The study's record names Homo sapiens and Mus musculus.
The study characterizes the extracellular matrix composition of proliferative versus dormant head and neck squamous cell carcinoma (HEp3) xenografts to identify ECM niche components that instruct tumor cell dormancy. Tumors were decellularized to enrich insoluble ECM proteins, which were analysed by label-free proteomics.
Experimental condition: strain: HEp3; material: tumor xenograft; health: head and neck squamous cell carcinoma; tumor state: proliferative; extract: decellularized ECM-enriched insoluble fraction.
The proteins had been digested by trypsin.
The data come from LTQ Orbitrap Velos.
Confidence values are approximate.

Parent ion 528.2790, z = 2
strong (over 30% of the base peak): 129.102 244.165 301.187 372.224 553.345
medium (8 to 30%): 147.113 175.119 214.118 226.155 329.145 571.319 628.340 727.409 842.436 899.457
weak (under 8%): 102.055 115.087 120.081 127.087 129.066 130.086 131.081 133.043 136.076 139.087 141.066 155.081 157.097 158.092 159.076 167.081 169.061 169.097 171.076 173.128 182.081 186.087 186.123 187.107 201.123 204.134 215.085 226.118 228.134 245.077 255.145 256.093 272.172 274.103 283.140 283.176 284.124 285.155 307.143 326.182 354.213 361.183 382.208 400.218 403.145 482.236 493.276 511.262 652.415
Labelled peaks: immonium E (102.06), GP-CO internal (127.09), a1 (129.10), GP internal (155.08), b1 (157.10), y1-NH3 (158.09), y1 (175.12), a2 (186.12), b2 (214.12), b3 (329.15), y3 (361.18), y5 (571.32), y6 (628.34), y7 (727.41), y8 (842.44), y9 (899.46)
Best match: [Carbamidomethyl]-VGDVGPLGER [0.90]
Mods: carbamidomethylation on the N-terminus
Chemical formula: C44H74N14O16
Intensity explained: 45%
Backbone bonds with an ion: 7 of 9
Source protein: Collagen type V alpha 3 chain (Col5a3, Q9JLI2)
Position in protein: 924-933
Neutral mass: 1054.543 Da
Residues whose order the peaks leave open: P6-L7, G8-E9